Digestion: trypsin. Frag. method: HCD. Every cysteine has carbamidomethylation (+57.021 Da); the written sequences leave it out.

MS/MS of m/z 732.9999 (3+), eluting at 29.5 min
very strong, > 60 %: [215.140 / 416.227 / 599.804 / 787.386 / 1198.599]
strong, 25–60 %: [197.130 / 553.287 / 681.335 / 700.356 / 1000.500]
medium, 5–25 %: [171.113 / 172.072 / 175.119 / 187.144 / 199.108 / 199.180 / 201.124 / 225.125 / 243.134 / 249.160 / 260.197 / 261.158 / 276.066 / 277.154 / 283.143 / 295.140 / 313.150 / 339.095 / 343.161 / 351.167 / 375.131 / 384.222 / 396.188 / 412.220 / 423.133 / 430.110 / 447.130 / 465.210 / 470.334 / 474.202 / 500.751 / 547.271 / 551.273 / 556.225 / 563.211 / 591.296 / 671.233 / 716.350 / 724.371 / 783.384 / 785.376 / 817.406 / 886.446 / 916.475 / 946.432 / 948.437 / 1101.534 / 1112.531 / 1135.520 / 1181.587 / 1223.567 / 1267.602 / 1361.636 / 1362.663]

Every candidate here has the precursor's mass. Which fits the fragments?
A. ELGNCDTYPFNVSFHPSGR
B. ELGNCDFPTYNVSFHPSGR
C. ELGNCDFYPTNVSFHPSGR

Pick C, ELGNCDFYPTNVSFHPSGR.

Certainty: high
Matched peaks:
175.119: y1
416.227: y4
553.287: y5
700.356: y6
787.386: y7
886.446: y8
1000.500: y9
500.751: y9^2
1101.534: y10
551.273: y10^2
1198.599: y11
599.804: y11^2
681.335: y12^2
243.134: b2
1181.587: y11-NH3
591.296: y11-NH3^2
225.125: b2-H2O
396.188: b4-H2O
556.225: b5-H2O
215.140: a2
171.113: int. LG
172.072: int. GN
199.108: int. PT
276.066: int. CD
295.140: int. PTN-H2O
313.150: int. PTN
412.220: int. PTNV
423.133: int. CDF
447.130: int. GNCD